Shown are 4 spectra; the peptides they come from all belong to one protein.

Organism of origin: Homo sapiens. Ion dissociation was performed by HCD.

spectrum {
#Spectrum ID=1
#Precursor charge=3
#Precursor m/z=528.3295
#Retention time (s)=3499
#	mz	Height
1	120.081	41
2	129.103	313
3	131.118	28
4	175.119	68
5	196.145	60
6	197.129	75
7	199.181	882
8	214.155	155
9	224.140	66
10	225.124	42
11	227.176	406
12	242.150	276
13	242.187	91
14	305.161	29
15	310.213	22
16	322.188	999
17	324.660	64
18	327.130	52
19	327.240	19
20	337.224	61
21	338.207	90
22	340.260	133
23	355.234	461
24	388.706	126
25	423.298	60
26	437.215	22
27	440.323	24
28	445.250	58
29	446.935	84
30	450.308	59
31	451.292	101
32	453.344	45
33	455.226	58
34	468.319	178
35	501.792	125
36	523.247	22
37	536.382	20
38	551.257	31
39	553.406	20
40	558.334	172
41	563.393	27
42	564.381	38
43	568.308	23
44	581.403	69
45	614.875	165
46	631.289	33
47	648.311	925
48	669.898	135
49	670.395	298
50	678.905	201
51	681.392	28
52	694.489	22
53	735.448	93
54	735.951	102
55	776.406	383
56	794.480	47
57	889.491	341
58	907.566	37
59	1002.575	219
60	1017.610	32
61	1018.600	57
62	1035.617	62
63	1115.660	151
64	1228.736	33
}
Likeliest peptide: IIQLLLLKPNDFR
Posterior probability: 99%
Lower-ranked matches: none
Fragment ions: 175.119 [y(1)], 322.188 [y(2)], 437.215 [y(3)], 551.257 [y(4)], 648.311 [y(5)], 324.660 [y(5)^2], 776.406 [y(6)], 388.706 [y(6)^2], 889.491 [y(7)], 445.250 [y(7)^2], 1002.575 [y(8)], 501.792 [y(8)^2], 1115.660 [y(9)], 558.334 [y(9)^2], 1228.736 [y(10)], 614.875 [y(10)^2], 678.905 [y(11)^2], 735.448 [y(12)^2], 227.176 [b(2)], 355.234 [b(3)], 468.319 [b(4)], 581.403 [b(5)], 694.489 [b(6)], 305.161 [y(2)-NH3], 631.289 [y(5)-NH3], 669.898 [y(11)-H2O^2], 670.395 [y(11)-NH3^2], 337.224 [b(3)-H2O], 338.207 [b(3)-NH3], 450.308 [b(4)-H2O], 451.292 [b(4)-NH3], 563.393 [b(5)-H2O], 564.381 [b(5)-NH3], 199.181 [a(2)], 327.240 [a(3)], 440.323 [a(4)], 553.406 [a(5)], 214.155 [internal IQ-CO], 242.150 [internal IQ], 242.187 [internal LK], 327.130 [internal PND], 340.260 [internal LLL], 453.344 [internal LLLL], 455.226 [internal KPND], 120.081 [imm. F], 735.951 [y(12)^2 isotope]

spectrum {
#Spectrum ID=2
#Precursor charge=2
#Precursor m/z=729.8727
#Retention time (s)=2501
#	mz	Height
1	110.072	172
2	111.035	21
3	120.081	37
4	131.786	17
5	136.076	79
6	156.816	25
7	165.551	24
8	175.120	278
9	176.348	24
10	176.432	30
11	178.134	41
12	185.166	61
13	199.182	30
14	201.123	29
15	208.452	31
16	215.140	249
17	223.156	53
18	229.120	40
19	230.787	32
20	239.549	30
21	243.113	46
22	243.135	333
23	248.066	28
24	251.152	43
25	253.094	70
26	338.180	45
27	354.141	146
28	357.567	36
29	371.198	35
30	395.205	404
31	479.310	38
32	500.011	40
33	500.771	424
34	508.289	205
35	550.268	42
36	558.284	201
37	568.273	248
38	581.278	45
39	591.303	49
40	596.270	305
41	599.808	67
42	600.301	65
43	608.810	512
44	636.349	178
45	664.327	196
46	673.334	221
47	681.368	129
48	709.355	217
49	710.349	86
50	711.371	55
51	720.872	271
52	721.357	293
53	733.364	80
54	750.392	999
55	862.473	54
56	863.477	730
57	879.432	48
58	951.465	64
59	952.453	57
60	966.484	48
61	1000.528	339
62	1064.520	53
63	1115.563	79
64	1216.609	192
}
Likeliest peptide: LETDHINQIGYR
Posterior probability: 99%
Lower-ranked matches: none
Fragment ions: 175.120 [y(1)], 338.180 [y(2)], 395.205 [y(3)], 508.289 [y(4)], 636.349 [y(5)], 750.392 [y(6)], 863.477 [y(7)], 1000.528 [y(8)], 500.771 [y(8)^2], 1115.563 [y(9)], 558.284 [y(9)^2], 1216.609 [y(10)], 608.810 [y(10)^2], 673.334 [y(11)^2], 243.135 [b(2)], 596.270 [b(5)], 709.355 [b(6)], 733.364 [y(6)-NH3], 599.808 [y(10)-H2O^2], 600.301 [y(10)-NH3^2], 664.327 [y(11)-H2O^2], 215.140 [a(2)], 568.273 [a(5)], 720.872 [p-H2O^2], 721.357 [p-NH3^2], 223.156 [internal HI-CO], 251.152 [internal HI], 253.094 [internal DH], 354.141 [internal TDH], 110.072 [imm. H], 136.076 [imm. Y]

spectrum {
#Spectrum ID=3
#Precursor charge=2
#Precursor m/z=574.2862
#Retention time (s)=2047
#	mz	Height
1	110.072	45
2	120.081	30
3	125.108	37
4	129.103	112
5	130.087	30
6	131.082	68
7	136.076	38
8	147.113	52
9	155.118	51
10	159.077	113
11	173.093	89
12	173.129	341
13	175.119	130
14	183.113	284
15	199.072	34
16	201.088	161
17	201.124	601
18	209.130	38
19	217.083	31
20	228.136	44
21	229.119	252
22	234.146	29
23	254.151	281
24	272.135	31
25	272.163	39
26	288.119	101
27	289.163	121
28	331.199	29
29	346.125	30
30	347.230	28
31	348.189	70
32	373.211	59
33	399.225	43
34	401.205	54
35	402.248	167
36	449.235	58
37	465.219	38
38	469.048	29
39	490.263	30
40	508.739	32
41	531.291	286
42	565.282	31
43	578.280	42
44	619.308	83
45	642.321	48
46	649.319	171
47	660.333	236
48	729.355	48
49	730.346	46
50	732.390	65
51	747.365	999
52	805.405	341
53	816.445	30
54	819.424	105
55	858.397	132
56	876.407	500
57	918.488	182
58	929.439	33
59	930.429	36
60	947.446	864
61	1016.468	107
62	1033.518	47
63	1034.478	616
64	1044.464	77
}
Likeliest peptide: LSAESEELNR
Posterior probability: 99%
Lower-ranked matches: none
Fragment ions: 175.119 [y(1)], 289.163 [y(2)], 402.248 [y(3)], 531.291 [y(4)], 660.333 [y(5)], 747.365 [y(6)], 876.407 [y(7)], 947.446 [y(8)], 1034.478 [y(9)], 201.124 [b(2)], 272.163 [b(3)], 401.205 [b(4)], 272.135 [y(2)-NH3], 642.321 [y(5)-H2O], 729.355 [y(6)-H2O], 858.397 [y(7)-H2O], 929.439 [y(8)-H2O], 465.219 [y(8)-H2O^2], 1016.468 [y(9)-H2O], 508.739 [y(9)-H2O^2], 183.113 [b(2)-H2O], 254.151 [b(3)-H2O], 173.129 [a(2)], 373.211 [a(4)], 565.282 [p-H2O^2], 131.082 [internal SA-CO], 159.077 [internal SA], 173.093 [internal AE-CO], 199.072 [internal ES-H2O], 201.088 [internal AE], 217.083 [internal ES], 228.136 [internal LN], 288.119 [internal SAE], 346.125 [internal ESE]

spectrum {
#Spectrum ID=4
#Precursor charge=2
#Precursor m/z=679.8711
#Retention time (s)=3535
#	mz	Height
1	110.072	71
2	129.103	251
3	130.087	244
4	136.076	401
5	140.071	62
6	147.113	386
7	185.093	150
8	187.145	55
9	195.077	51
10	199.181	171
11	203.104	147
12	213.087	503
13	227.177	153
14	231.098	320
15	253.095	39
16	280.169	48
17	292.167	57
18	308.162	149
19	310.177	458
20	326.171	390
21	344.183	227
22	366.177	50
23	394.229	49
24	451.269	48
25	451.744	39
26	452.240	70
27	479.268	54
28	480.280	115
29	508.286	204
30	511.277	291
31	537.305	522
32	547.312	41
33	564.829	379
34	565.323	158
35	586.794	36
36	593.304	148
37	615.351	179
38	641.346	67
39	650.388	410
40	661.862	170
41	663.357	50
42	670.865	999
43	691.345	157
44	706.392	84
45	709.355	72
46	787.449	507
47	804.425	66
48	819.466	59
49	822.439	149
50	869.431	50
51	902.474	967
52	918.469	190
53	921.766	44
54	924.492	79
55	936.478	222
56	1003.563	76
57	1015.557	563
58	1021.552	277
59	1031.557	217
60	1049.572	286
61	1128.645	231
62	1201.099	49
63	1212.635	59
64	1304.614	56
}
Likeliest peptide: ETLLDHLGGLYK
Posterior probability: 99%
Lower-ranked matches: none
Fragment ions: 147.113 [y(1)], 310.177 [y(2)], 480.280 [y(4)], 537.305 [y(5)], 650.388 [y(6)], 787.449 [y(7)], 394.229 [y(7)^2], 902.474 [y(8)], 451.744 [y(8)^2], 1015.557 [y(9)], 508.286 [y(9)^2], 1128.645 [y(10)], 564.829 [y(10)^2], 615.351 [y(11)^2], 231.098 [b(2)], 344.183 [b(3)], 709.355 [b(6)], 822.439 [b(7)], 936.478 [b(9)], 1049.572 [b(10)], 1212.635 [b(11)], 129.103 [y(1)-H2O], 130.087 [y(1)-NH3], 292.167 [y(2)-H2O], 213.087 [b(2)-H2O], 326.171 [b(3)-H2O], 691.345 [b(6)-H2O], 804.425 [b(7)-H2O], 918.469 [b(9)-H2O], 1031.557 [b(10)-H2O], 203.104 [a(2)], 670.865 [p-H2O^2], 199.181 [internal LL-CO], 227.177 [internal LL], 253.095 [internal DH], 366.177 [internal LDH], 110.072 [imm. H], 136.076 [imm. Y]

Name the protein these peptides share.
Mediator of RNA polymerase II transcription subunit 23 (MED23, Q9ULK4).

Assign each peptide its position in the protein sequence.
LSAESEELNR (676-685), LETDHINQIGYR (798-809), IIQLLLLKPNDFR (885-897), ETLLDHLGGLYK (985-996).

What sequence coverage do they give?
3% coverage, from 47 of 1368 residues.